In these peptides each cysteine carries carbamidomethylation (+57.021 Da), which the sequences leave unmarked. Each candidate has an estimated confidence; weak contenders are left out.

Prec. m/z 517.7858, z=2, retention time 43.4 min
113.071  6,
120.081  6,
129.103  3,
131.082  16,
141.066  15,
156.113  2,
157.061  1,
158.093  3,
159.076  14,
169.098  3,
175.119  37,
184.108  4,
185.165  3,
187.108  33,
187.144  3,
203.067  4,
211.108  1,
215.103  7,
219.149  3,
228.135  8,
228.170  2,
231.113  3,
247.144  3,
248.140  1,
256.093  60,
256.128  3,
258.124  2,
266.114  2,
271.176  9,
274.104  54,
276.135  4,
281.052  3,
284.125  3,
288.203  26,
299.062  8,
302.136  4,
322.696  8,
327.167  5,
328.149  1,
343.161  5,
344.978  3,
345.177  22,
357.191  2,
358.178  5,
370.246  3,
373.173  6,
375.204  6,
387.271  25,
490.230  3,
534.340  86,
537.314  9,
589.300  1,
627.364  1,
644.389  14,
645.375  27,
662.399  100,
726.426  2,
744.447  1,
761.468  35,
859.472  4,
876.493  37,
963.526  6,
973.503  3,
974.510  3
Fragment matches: 175.119 [y1 +R]; 288.203 [y2 +L]; 387.271 [y3 +V]; 534.340 [y4 +F]; 662.399 [y5 +Q]; 761.468 [y6 +V]; 876.493 [y7 +D]; 963.526 [y8 +S]; 159.076 [b2 +AS]; 274.104 [b3 +D]; 373.173 [b4 +V]; 158.093 [y1-NH3]; 271.176 [y2-NH3]; 370.246 [y3-NH3]; 645.375 [y5-NH3]; 744.447 [y6-NH3]; 859.472 [y7-NH3]; 141.066 [b2-H2O]; 256.093 [b3-H2O]; 131.082 [a2]; 345.177 [a4]; 187.108 [internal DV-CO]; 203.067 [internal SD]; 215.103 [internal DV]; 219.149 [internal FV-CO]; 228.135 [internal VQ]; 247.144 [internal FV]; 248.140 [internal QF-CO]; 276.135 [internal QF]; 284.125 [internal SDV-H2O]; 302.136 [internal SDV]; 343.161 [internal DVQ]; 375.204 [internal VQF]; 490.230 [internal DVQF]; 120.081 [Imm-F]
Best hit: ASDVQFVLR, 0.99
Modified residues: none
Formula: C46H75N13O14
Calculated mass: 1033.5556 Da
Share of listed intensity explained: 87%
Backbone bonds with an ion: 8 of 8
From protein: Ras association domain-containing protein 7 (RASSF7, Q02833)
Location: 77-85
Species: Homo sapiens
Neutral mass: 1033.557 Da

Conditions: This one is from Homo sapiens. Fragmentation technique: HCD.